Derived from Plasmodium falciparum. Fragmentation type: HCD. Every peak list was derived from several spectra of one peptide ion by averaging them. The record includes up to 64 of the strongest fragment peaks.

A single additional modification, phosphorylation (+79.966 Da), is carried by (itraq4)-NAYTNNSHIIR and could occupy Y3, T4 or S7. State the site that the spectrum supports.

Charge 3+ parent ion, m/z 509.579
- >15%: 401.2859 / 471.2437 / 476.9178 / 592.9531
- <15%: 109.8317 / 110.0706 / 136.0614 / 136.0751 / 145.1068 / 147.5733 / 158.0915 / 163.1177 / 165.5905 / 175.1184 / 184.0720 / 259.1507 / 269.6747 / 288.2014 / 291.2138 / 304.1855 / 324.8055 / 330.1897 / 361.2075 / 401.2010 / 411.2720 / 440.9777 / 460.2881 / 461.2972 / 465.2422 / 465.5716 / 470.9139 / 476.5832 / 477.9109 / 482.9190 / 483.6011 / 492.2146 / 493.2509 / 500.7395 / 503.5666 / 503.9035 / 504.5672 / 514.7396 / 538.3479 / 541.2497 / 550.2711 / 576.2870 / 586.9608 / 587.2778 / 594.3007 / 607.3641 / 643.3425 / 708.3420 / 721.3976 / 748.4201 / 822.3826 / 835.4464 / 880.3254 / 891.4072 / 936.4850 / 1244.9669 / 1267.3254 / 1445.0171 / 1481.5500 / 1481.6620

The location is S7: (itraq4)-NAYTNNS(ph)HIIR. Take b4 at 594.3007, b5 at 708.3420 and b6 at 822.3826: this evidence fits S7 and not T4. Fits S7, not Y3: b3 at 493.2509, b5 at 708.3420 and b6 at 822.3826.

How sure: very strong
Fragment annotation:
175.1184: y1
288.2014: y2
401.2859: y3
538.3479: y4
269.6747: y4²⁺
259.1507: b1
330.1897: b2
493.2509: b3
594.3007: b4
708.3420: b5
822.3826: b6
158.0915: y1-NH3
607.3641: y5-H3PO4
304.1855: y5-H3PO4²⁺
721.3976: y6-H3PO4
361.2075: y6-H3PO4²⁺
835.4464: y7-H3PO4
936.4850: y8-H3PO4
576.2870: b4-H2O
891.4072: b7-H3PO4
514.7396: b8-H3PO4²⁺
476.9178: parent-H3PO4³⁺
503.5666: parent-H2O³⁺
503.9035: parent-NH3³⁺
110.0706: H immonium
136.0751: Y immonium
145.1068: intact tag